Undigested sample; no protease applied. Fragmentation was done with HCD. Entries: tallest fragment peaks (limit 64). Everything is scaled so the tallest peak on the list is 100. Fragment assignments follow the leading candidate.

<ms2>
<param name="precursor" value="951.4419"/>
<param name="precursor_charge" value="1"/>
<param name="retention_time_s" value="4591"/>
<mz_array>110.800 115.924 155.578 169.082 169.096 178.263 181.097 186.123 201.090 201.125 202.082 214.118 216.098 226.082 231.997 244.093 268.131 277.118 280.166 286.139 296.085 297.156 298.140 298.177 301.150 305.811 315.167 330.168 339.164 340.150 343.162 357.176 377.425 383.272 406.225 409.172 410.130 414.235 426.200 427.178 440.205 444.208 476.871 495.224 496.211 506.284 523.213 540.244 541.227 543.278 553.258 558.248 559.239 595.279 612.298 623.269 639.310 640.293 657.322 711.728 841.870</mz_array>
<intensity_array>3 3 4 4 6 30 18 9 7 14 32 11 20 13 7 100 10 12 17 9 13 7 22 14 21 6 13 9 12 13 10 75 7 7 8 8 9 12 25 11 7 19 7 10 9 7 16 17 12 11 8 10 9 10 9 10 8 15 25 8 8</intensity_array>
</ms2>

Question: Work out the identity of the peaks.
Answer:
595.279	y5
244.093	b2
357.176	b3
444.208	b4
558.248	b5
657.322	b6
277.118	y2-H2O
426.200	b4-H2O
427.178	b4-NH3
540.244	b5-H2O
541.227	b5-NH3
639.310	b6-H2O
640.293	b6-NH3
216.098	a2
186.123	int NV-CO
201.125	int LS
202.082	int SN
214.118	int NV
297.156	int LSN-H2O
301.150	int SNV
315.167	int LSN
330.168	int ELS
343.162	int NVE
414.235	int LSNV

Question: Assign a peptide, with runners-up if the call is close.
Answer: NELSNVEF
Confidence in the match: high
Next best: none found

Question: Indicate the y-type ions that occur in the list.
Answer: y5.

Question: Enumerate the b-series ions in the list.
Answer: b2, b3, b4, b5 and b6.